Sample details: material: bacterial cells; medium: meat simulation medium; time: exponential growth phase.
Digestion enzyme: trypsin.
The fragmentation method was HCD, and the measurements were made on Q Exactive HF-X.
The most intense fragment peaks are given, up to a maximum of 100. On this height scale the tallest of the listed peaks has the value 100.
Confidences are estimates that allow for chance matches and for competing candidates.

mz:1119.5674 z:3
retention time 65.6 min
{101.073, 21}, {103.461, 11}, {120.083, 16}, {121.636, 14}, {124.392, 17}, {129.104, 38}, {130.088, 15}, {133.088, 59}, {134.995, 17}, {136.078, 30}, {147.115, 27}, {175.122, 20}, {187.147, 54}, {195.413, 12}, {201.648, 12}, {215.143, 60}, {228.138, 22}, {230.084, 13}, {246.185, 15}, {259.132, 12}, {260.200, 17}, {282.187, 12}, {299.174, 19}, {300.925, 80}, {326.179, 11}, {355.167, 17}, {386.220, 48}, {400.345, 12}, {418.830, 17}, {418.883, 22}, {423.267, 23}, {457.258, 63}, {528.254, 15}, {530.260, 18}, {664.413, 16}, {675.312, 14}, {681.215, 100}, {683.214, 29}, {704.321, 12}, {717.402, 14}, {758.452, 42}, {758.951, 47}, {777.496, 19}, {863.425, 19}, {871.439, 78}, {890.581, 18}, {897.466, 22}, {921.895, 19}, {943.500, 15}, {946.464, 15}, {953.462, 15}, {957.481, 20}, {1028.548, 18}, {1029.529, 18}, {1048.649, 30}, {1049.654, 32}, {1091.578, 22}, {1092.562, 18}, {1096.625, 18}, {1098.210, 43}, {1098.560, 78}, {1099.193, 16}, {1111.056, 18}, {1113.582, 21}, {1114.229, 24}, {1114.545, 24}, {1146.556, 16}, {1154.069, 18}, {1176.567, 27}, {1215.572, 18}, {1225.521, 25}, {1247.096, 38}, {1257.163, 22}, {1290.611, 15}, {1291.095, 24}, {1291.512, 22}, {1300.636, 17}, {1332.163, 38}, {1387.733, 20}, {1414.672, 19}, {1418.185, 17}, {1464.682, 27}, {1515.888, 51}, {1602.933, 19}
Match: YM[Oxidation]GTDHVENIDGKDYSPQEISAIILQYLK, probability 0.90
Modifications: oxidation on M2
Mass error: +15.5 ppm
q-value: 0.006
From protein: Chaperone protein DnaK (dnaK, A0A1D2KP24)
Taxon: Brochothrix thermosphacta
Observed mass: 3355.680 Da
Annotation:
  1515.888 y13+
  758.951 y13++ isotope
  758.452 y13++
  129.104 y1-H2O+
  1049.654 y9+ isotope
  136.078 imm. Y
  1048.649 y9+
  147.115 y1+
  423.267 y3+
  101.073 imm. Q
  1602.933 y14+
  777.496 y6+
  890.581 y7+
  260.200 y2+
  664.413 y5+
  1290.611 b23++
  130.088 y1-NH3+